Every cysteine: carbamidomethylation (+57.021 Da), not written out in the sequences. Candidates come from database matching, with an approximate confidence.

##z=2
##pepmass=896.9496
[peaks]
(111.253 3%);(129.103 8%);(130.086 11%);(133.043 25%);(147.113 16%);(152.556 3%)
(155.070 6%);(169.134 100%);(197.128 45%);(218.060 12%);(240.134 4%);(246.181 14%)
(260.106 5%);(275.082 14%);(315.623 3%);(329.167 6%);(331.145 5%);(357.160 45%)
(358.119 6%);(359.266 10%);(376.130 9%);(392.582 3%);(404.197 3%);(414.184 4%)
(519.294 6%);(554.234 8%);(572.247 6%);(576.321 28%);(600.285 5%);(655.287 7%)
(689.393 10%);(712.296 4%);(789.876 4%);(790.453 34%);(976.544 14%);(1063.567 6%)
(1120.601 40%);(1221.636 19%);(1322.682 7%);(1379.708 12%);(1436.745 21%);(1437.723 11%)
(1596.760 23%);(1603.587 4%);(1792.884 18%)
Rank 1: PVCGGTTGSSVTLGCLVK
How sure: secure, 99%
Chemical formula: C74H129N21O26S2; Monoisotopic mass: 1791.8859 Da; Precursor mass error: -0.7 ppm; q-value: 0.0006; Order taken from the database: P1-V2, S10-V11
Peaks accounted for:
- y1-H2O+, 129.10
- y1-NH3+, 130.09
- immonium C(cam), 133.04
- y1+, 147.11
- a2+, 169.13
- b2+, 197.13
- internal-CG, 218.06
- y2+, 246.18
- internal-VC, 260.11
- internal-CGG, 275.08
- a3+, 329.17
- internal-LGC, 331.15
- b3+, 357.16
- y3+, 359.27
- internal-CGGT, 376.13
- b4+, 414.18
- y4+, 519.29
- b6-H2O+, 554.23
- b6+, 572.25
- y5+, 576.32
- b7-H2O+, 655.29
- y6+, 689.39
- b8-H2O+, 712.30
- y16-H2O++, 789.88
- y7+, 790.45
- y9+, 976.54
- y10+, 1063.57
- y11+, 1120.60
- y12+, 1221.64
- y13+, 1322.68
- y14+, 1379.71
- y15+, 1436.75
- y16+, 1596.76
- precursor+, 1792.88

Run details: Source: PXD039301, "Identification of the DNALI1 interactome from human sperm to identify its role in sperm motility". organism=Homo sapiens. Sample conditions: material: sperm; treatment: IgG control immunoprecipitation; extract: immunoprecipitate, in-gel digest. For digestion, trypsin was used. Instrument used: Orbitrap Fusion. Where isotope peaks gave a fragment's charge, it was converted to its singly charged m/z.